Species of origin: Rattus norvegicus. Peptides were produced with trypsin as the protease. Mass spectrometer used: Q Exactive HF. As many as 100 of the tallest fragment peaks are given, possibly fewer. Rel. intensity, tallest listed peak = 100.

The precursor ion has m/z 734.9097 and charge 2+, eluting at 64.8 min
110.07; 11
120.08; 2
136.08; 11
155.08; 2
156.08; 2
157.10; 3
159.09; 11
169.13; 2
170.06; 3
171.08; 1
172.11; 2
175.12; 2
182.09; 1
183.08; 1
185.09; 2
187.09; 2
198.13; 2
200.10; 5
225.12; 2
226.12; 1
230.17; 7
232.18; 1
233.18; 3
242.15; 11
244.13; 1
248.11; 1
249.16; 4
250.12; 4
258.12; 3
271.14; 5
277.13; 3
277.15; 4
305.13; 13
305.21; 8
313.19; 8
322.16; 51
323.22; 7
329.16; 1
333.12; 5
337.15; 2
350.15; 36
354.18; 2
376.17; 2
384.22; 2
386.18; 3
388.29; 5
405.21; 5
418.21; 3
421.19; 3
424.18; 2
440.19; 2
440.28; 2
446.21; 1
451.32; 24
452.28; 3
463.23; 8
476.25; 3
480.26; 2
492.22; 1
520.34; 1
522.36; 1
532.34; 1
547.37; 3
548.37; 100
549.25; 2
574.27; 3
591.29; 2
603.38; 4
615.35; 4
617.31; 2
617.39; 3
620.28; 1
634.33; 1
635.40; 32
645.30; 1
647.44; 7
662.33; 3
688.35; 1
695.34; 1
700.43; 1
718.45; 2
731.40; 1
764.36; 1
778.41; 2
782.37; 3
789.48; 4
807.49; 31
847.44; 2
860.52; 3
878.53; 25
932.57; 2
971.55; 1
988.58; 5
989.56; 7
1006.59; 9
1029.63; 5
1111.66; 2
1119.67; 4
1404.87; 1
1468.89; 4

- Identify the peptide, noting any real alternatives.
  WYIQAATSPK[TMTpro], 0.99

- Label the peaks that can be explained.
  {"451.32": "y1 +K[TMTpro]", "548.37": "y2 +P", "635.40": "y3 +S", "807.49": "y5 +AT", "878.53": "y6 +A", "1006.59": "y7 +Q", "1119.67": "y8 +I", "350.15": "b2 +WY", "463.23": "b3 +I", "591.29": "b4 +Q", "662.33": "b5 +A", "617.39": "y3-H2O", "718.45": "y4-H2O", "789.48": "y5-H2O", "860.52": "y6-H2O", "988.58": "y7-H2O", "989.56": "y7-NH3", "574.27": "b4-NH3", "645.30": "b5-NH3", "322.16": "a2", "634.33": "a5", "157.10": "internal-SP-CO", "172.11": "internal-QA-CO", "185.09": "internal-SP", "200.10": "internal-QA", "226.12": "internal-AAT-H2O", "242.15": "internal-IQ", "244.13": "internal-AAT", "249.16": "internal-YI-CO", "271.14": "internal-QAA", "277.15": "internal-YI", "313.19": "internal-IQA", "384.22": "internal-IQAA", "405.21": "internal-YIQ", "476.25": "internal-YIQA", "136.08": "Y immonium", "159.09": "W immonium", "305.21": "cleaved tag"}